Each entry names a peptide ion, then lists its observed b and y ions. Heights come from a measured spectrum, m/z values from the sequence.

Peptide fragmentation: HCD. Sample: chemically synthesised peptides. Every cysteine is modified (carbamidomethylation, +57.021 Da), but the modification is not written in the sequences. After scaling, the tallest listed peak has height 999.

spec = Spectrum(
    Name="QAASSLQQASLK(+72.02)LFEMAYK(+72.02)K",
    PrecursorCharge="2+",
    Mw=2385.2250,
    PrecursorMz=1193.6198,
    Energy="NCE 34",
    peak_list={136.074: (335, "Imm-Y"), 147.113: (233, "y1"), 200.103: (470, "b2"), 271.140: (410, "b3"), 347.229: (999, "y2"), 510.292: (619, "y3"), 558.288: (134, "b6"), 581.329: (475, "y4"), 686.347: (162, "b7"), 712.370: (610, "y5"), 841.412: (348, "y6"), 988.481: (574, "y7"), 1101.565: (474, "y8"), 1301.681: (456, "y9"), 1501.797: (365, "y11"), 1572.834: (515, "y12"), 1700.893: (186, "y13")}
)

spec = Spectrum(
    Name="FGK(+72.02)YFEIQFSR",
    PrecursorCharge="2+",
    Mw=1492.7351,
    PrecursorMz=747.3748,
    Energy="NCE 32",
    peak_list={175.119: (538, "y1"), 205.097: (67, "b2"), 262.151: (417, "y2"), 390.206: (46, "y6 2+"), 405.213: (999, "b3"), 409.219: (141, "y3"), 537.278: (374, "y4"), 543.269: (21, "b8 2+"), 545.272: (64, "y8 2+"), 568.277: (65, "b4"), 645.330: (17, "y9 2+"), 650.362: (294, "y5"), 673.841: (23, "y10 2+"), 779.405: (439, "y6"), 844.388: (18, "b6"), 926.473: (848, "y7"), 1089.536: (676, "y8"), 1289.652: (19, "y9"), 1346.674: (61, "y10")}
)

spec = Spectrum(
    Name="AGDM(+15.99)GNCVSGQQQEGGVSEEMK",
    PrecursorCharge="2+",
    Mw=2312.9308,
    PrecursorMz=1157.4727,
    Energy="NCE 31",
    peak_list={129.066: (20, "b2"), 147.113: (108, "y1"), 244.093: (257, "b3"), 278.153: (244, "y2"), 391.128: (179, "b4"), 407.196: (69, "y3"), 536.238: (238, "y4"), 562.193: (125, "b6"), 611.274: (46, "y11 2+"), 623.271: (999, "y5"), 722.223: (129, "b7"), 722.339: (65, "y6"), 779.360: (291, "y7"), 821.292: (33, "b8"), 836.382: (772, "y8"), 965.345: (143, "b10"), 965.424: (409, "y9"), 1093.483: (265, "y10"), 1221.542: (206, "y11"), 1349.600: (31, "y12"), 1406.622: (395, "y13"), 1493.654: (625, "y14"), 1592.722: (114, "y15")}
)

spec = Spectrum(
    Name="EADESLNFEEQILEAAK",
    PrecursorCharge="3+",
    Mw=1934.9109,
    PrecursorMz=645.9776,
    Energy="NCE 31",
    peak_list={147.113: (82, "y1"), 201.087: (16, "b2"), 218.150: (69, "y2"), 289.187: (232, "y3"), 322.703: (18, "y6 2+"), 418.230: (147, "y4"), 515.774: (28, "y9 2+"), 531.314: (325, "y5"), 532.189: (3, "b5"), 644.398: (154, "y6"), 646.330: (999, "y11 2+"), 759.316: (41, "b7"), 772.456: (87, "y7"), 901.499: (147, "y8"), 906.384: (7, "b8"), 1030.542: (99, "y9"), 1035.427: (9, "b9"), 1164.469: (9, "b10"), 1177.610: (5, "y10"), 1291.653: (26, "y11"), 1292.528: (24, "b11"), 1405.612: (9, "b12")}
)